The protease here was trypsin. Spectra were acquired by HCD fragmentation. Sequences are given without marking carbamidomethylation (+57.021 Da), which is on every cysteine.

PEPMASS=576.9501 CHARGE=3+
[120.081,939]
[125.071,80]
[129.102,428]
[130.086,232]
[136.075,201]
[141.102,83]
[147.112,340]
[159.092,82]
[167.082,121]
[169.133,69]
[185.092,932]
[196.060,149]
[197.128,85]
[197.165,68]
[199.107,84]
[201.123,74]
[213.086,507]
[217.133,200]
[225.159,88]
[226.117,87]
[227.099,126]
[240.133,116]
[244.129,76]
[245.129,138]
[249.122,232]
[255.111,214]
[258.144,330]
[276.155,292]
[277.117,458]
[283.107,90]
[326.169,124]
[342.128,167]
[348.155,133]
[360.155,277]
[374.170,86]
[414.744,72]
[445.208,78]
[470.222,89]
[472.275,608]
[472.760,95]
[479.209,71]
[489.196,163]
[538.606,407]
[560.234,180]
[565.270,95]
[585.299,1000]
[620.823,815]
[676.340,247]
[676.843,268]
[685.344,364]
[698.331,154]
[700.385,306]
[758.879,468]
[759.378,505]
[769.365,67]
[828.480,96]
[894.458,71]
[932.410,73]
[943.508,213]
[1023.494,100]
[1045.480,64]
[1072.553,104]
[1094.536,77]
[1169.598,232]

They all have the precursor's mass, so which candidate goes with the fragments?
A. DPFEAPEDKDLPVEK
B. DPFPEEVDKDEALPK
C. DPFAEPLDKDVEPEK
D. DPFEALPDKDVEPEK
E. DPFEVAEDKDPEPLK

Best fit: A

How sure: very high, 99%
Annotated peaks:
m/z 120.081: immonium F
m/z 129.102: y1-H2O
m/z 130.086: y1-NH3
m/z 147.112: y1
m/z 169.133: internal PV-CO
m/z 185.092: a2
m/z 197.128: internal PV
m/z 213.086: b2
m/z 217.133: internal PF-CO
m/z 244.129: internal DK
m/z 245.129: internal PF
m/z 249.122: internal FE-CO
m/z 258.144: y2-H2O
m/z 276.155: y2
m/z 277.117: internal FE
m/z 326.169: internal DLP
m/z 342.128: internal PED
m/z 348.155: internal FEA
m/z 360.155: b3
m/z 374.170: internal PFE
m/z 414.744: y7^2+
m/z 445.208: internal PFEA
m/z 470.222: internal PEDK
m/z 472.275: y4
m/z 489.196: b4
m/z 538.606: y14^3+
m/z 560.234: b5
m/z 585.299: y10^2+
m/z 620.823: y11^2+
m/z 676.340: y12-H2O^2+
m/z 676.843: y12-H2O^2+ 13C
m/z 685.344: y12^2+
m/z 698.331: internal PEDKDL
m/z 700.385: y6
m/z 758.879: y13^2+
m/z 759.378: y13^2+ 13C
m/z 828.480: y7
m/z 943.508: y8
m/z 1072.553: y9
m/z 1169.598: y10